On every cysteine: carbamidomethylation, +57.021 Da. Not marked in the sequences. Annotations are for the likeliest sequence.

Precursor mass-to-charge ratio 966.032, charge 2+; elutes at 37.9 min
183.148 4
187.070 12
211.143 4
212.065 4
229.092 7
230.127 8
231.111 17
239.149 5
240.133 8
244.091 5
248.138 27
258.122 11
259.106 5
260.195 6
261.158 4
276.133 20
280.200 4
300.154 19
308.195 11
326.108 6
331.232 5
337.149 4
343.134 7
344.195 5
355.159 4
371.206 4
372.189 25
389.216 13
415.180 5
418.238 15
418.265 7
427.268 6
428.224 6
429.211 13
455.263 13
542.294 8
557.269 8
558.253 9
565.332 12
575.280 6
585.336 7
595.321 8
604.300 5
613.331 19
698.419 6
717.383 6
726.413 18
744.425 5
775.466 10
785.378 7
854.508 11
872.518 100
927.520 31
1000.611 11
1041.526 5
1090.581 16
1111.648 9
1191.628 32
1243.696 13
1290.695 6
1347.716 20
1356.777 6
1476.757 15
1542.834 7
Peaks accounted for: 260.195 is y2; 331.232 is y3; 418.265 is y4; 565.332 is y5; 775.466 is y7; 872.518 is y8; 1000.611 is y9; 1243.696 is y11; 1356.777 is y12; 1542.834 is y14; 276.133 is b2; 389.216 is b3; 575.280 is b5; 854.508 is y8-H2O; 1111.648 is y10-NH3; 258.122 is b2-H2O; 259.106 is b2-NH3; 371.206 is b3-H2O; 372.189 is b3-NH3; 428.224 is b4-H2O; 429.211 is b4-NH3; 557.269 is b5-H2O; 558.253 is b5-NH3; 785.378 is b7-H2O; 1041.526 is b9-H2O; 248.138 is a2; 183.148 is internal PI-CO; 187.070 is internal GE; 211.143 is internal PI; 244.091 is internal DQ; 261.158 is internal FL; 300.154 is internal LGE; 308.195 is internal PPI; 415.180 is internal GEID; 455.263 is internal PPIF; 542.294 is internal PPIFS; 613.331 is internal PPIFSA
Likeliest peptide: QFLGEIDQKPPIFSAIK
Conf.: very high
Could also be: -
Modified residues: none
Elemental formula: C91H143N21O25
Bond coverage: 11 of 16
Taxon: Flavobacterium johnsoniae

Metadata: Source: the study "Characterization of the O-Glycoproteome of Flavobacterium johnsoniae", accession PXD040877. The sample comes from Flavobacterium johnsoniae UW101. Sample conditions: strain: UW101; material: soluble fraction; extract: SDS-PAGE gel bands, trypsin digest. The enzyme used for digestion was trypsin. The data come from Orbitrap Fusion Lumos.